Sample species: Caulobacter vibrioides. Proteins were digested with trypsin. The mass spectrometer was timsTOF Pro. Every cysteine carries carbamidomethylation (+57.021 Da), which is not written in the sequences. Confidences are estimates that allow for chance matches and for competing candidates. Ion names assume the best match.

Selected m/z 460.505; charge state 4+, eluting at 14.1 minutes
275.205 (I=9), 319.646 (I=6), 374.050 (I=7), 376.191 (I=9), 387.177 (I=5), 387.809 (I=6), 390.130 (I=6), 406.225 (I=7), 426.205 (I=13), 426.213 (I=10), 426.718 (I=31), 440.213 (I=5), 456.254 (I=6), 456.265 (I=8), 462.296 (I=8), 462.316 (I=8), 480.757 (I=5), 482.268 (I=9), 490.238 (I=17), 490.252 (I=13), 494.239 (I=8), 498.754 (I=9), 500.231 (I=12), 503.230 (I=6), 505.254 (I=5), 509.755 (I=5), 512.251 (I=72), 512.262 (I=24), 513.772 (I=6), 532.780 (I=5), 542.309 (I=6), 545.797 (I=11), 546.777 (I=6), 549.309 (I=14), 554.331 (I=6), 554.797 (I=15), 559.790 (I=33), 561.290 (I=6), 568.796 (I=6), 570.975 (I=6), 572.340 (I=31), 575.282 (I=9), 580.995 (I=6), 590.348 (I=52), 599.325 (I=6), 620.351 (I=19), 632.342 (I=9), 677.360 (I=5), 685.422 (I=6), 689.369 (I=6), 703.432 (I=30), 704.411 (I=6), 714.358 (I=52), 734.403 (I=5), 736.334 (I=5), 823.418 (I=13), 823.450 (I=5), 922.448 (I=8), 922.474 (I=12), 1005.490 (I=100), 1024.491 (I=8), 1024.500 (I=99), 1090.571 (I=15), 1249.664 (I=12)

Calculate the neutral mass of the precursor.
M = (m/z − 1.00728) × 4 = 1837.991 Da.

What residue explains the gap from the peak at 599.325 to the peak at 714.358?
The gap amounts to 115.033; the matching residue is aspartate (D) at residue mass 115.027.

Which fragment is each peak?
  275.205 y2+
  590.348 y5+
  703.432 y6+
  599.325 b5+
  714.358 b6+
  426.213 b7++
  922.448 b8+
  512.251 b9++
  568.796 b10++
  1249.664 b11+
  572.340 y5-H2O+
  685.422 y6-H2O+
  554.331 y10-H2O++
  677.360 y12-H2O++
  1005.490 b9-H2O+
  559.790 b10-H2O++
  456.254 prec-NH3++++

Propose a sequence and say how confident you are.
TIRPMDHATILESVKK
Probability correct: 0.99

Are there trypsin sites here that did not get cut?
Yes: after K15 (1 in all).